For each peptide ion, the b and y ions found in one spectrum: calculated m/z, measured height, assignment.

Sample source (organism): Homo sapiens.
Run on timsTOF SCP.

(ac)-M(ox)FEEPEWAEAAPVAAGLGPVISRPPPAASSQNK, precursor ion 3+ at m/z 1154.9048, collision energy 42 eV
[337.122,950][b2] [466.164,999][b3] [498.759,885][y10^2] [595.207,455][b4]
[676.868,723][y13^2] [774.928,966][y15^2] [802.405,300][y8] [803.439,463][y16^2]
[821.302,414][b6] [959.529,739][y20^2] [996.511,341][y10] [1007.382,674][b7]
[1128.627,447][y24^2] [1193.148,853][y25^2] [1207.461,779][b9] [1228.666,439][y26^2]
[1321.706,528][y27^2]

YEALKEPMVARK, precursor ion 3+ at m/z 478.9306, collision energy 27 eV
[293.113,999][b2] [302.684,431][y5^2] [303.214,384][y2] [351.210,408][y6^2]
[364.150,394][b3] [367.690,221][b6^2] [374.251,523][y3] [415.731,330][y7^2]
[416.216,904][b7^2] [473.319,547][y4] [477.234,248][b4] [479.779,751][y8^2]
[536.321,343][y9^2] [571.839,581][y10^2] [604.360,374][y5] [636.361,398][y11^2]
[701.413,931][y6] [734.372,449][b6] [830.455,421][y7] [831.425,180][b7]
[958.550,221][y8] [962.465,231][b8]

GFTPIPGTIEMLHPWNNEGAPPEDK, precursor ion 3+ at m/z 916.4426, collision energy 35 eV
[306.145,688][b3] [403.198,895][b4] [516.282,669][b5] [535.741,933][y10^2]
[585.288,999][y5] [1116.523,980][y20^2] [1353.607,94][y12]

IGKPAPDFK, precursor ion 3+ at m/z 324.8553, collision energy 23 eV
[294.181,999][y2] [337.679,556][y6^2] [396.261,624][b4] [409.208,439][y3]
[467.298,211][b5] [506.261,930][y4] [577.298,616][y5] [674.351,865][y6]